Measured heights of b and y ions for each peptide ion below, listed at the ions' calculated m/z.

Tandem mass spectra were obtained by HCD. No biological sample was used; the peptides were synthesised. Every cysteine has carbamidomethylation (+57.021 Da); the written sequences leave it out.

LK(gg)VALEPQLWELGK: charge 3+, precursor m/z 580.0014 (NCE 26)
147.113 : 3 (y1)
204.134 : 4 (y2)
317.218 : 4 (y3)
356.229 : 2 (b2)
373.216 : 2 (y6++)
384.734 : 2 (b6++)
433.261 : 2 (b7++)
446.261 : 6 (y4)
455.298 : 2 (b3)
485.771 : 100 (y8++)
497.290 : 5 (b8++)
526.335 : 9 (b4)
553.832 : 2 (b9++)
632.340 : 22 (y5)
639.419 : 21 (b5)
745.424 : 25 (y6)
768.461 : 49 (b6)
865.514 : 1 (b7)
873.483 : 6 (y7)
970.536 : 29 (y8)
993.573 : 7 (b8)
1106.657 : 1 (b9)

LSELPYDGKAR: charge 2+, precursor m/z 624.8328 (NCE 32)
175.119 : 3 (y1)
201.123 : 9 (b2)
330.166 : 27 (b3)
403.711 : 26 (y7++)
431.272 : 16 (y4)
443.250 : 3 (b4)
460.253 : 7 (y8++)
524.775 : 1 (y9++)
546.299 : 5 (y5)
568.291 : 4 (y10++)
709.363 : 7 (y6)
806.416 : 100 (y7)
919.500 : 8 (y8)
1048.542 : 6 (y9)
1135.574 : 4 (y10)

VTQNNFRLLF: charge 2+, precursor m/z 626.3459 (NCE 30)
166.086 : 30 (y1)
201.123 : 41 (b2)
279.170 : 17 (y2)
430.722 : 26 (b7++)
487.264 : 15 (b8++)
526.288 : 9 (y8++)
548.355 : 20 (y4)
576.812 : 14 (y9++)
695.424 : 27 (y5)
809.467 : 27 (y6)
860.437 : 19 (b7)
923.510 : 100 (y7)
973.521 : 29 (b8)
1051.568 : 69 (y8)
1086.605 : 11 (b9)
1152.616 : 19 (y9)

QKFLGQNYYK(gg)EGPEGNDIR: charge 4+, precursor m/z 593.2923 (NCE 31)
175.119 : 14 (y1)
288.203 : 100 (y2)
400.698 : 36 (y7++)
403.230 : 14 (y3)
404.229 : 10 (b3)
408.722 : 3 (b7++)
429.209 : 24 (y8++)
490.253 : 4 (b8++)
517.273 : 18 (y4)
571.785 : 3 (b9++)
574.294 : 82 (y5)
614.799 : 53 (y10++)
696.331 : 67 (y11++)
702.393 : 8 (b6)
703.337 : 38 (y6)
705.336 : 5 (y17+++)
777.863 : 21 (y12++)
800.390 : 40 (y7)
816.436 : 14 (b7)
834.884 : 7 (y13++)
857.411 : 69 (y8)
979.500 : 5 (b8)
986.454 : 49 (y9)
1228.592 : 4 (y10)

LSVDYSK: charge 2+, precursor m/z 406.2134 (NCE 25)
147.113 : 3 (y1)
201.123 : 23 (b2)
234.145 : 9 (y2)
306.155 : 2 (y5++)
397.208 : 18 (y3)
512.235 : 22 (y4)
611.304 : 63 (y5)
698.336 : 100 (y6)

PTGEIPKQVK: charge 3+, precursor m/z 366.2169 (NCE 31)
147.113 : 18 (y1)
199.108 : 14 (b2)
246.181 : 6 (y2)
256.129 : 7 (b3)
300.197 : 27 (y5++)
356.739 : 6 (y6++)
374.240 : 12 (y3)
385.172 : 43 (b4)
421.261 : 3 (y7++)
426.235 : 3 (b8++)
449.771 : 17 (y8++)
498.256 : 12 (b5)
500.295 : 30 (y9++)
502.335 : 17 (y4)
599.388 : 100 (y5)
712.472 : 12 (y6)
723.404 : 2 (b7)
841.514 : 3 (y7)
898.536 : 6 (y8)

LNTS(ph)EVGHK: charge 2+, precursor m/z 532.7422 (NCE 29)
147.113 : 35 (y1)
228.134 : 100 (b2)
284.172 : 15 (y2)
329.182 : 15 (b3)
341.193 : 42 (y3)
419.179 : 11 (y7++)
440.262 : 23 (y4)
476.200 : 45 (y8++)
569.304 : 16 (y5)
736.303 : 21 (y6)
837.350 : 37 (y7)
951.393 : 25 (y8)

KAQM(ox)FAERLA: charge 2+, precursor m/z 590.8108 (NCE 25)
200.139 : 7 (b2)
203.139 : 2 (y2)
328.198 : 6 (b3)
359.240 : 9 (y3)
475.233 : 2 (b4)
488.283 : 5 (y4)
489.745 : 14 (b8++)
491.245 : 9 (y8++)
526.763 : 4 (y9++)
546.287 : 26 (b9++)
559.320 : 100 (y5)
693.339 : 3 (b6)
706.388 : 18 (y6)
822.381 : 4 (b7)
853.424 : 11 (y7)
981.482 : 10 (y8)
1052.519 : 21 (y9)

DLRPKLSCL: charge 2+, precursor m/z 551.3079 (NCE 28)
132.102 : 10 (y1)
229.118 : 7 (b2)
292.133 : 22 (y2)
379.165 : 11 (y3)
385.219 : 20 (b3)
405.745 : 2 (b7++)
437.252 : 9 (y7++)
485.761 : 23 (b8++)
492.249 : 6 (y4)
493.794 : 100 (y8++)
610.367 : 10 (b5)
717.396 : 15 (y6)
723.451 : 21 (b6)
810.483 : 15 (b7)
873.497 : 3 (y7)

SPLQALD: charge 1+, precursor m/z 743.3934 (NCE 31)
185.092 : 13 (b2)
298.176 : 25 (b3)
426.235 : 68 (b4)
446.225 : 20 (y4)
497.272 : 100 (b5)
559.309 : 8 (y5)
610.356 : 62 (b6)
656.361 : 12 (y6)

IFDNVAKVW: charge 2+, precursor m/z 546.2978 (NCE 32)
205.097 : 87 (y1)
261.160 : 65 (b2)
304.166 : 46 (y2)
376.187 : 33 (b3)
432.261 : 75 (y3)
489.756 : 10 (y8++)
490.230 : 14 (b4)
503.298 : 93 (y4)
589.298 : 23 (b5)
602.366 : 23 (y5)
660.335 : 5 (b6)
716.409 : 34 (y6)
788.430 : 4 (b7)
831.436 : 100 (y7)
887.499 : 27 (b8)
978.504 : 44 (y8)

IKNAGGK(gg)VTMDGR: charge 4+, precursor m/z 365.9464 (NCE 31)
174.087 : 1 (y3++)
175.119 : 14 (y1)
232.140 : 87 (y2)
239.608 : 1 (y4++)
242.186 : 8 (b2)
242.648 : 1 (b5++)
290.131 : 2 (y5++)
347.167 : 100 (y3)
356.229 : 7 (b3)
392.227 : 4 (b7++)
427.266 : 3 (b4)
441.761 : 2 (b8++)
478.208 : 42 (y4)
484.288 : 2 (b5)
541.309 : 4 (b6)
553.275 : 2 (y10++)
579.255 : 37 (y5)
678.324 : 14 (y6)
783.447 : 4 (b7)

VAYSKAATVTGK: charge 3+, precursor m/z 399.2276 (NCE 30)
147.113 : 31 (y1)
171.113 : 51 (b2)
204.134 : 56 (y2)
305.182 : 75 (y3)
334.176 : 2 (b3)
388.237 : 44 (y8++)
404.250 : 19 (y4)
431.753 : 59 (y9++)
505.298 : 27 (y5)
513.285 : 71 (y10++)
548.803 : 70 (y11++)
549.303 : 38 (b5)
576.335 : 43 (y6)
620.340 : 2 (b6)
647.372 : 100 (y7)
775.467 : 26 (y8)
792.425 : 4 (b8)
862.499 : 38 (y9)

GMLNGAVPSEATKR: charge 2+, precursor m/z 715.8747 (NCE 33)
175.119 : 12 (y1)
189.069 : 8 (b2)
302.153 : 4 (b3)
394.717 : 5 (y7++)
475.299 : 4 (y4)
565.302 : 2 (y11++)
621.844 : 1 (y12++)
691.373 : 3 (y6)
788.426 : 100 (y7)
887.495 : 20 (y8)
958.532 : 7 (y9)
1015.553 : 17 (y10)
1129.596 : 13 (y11)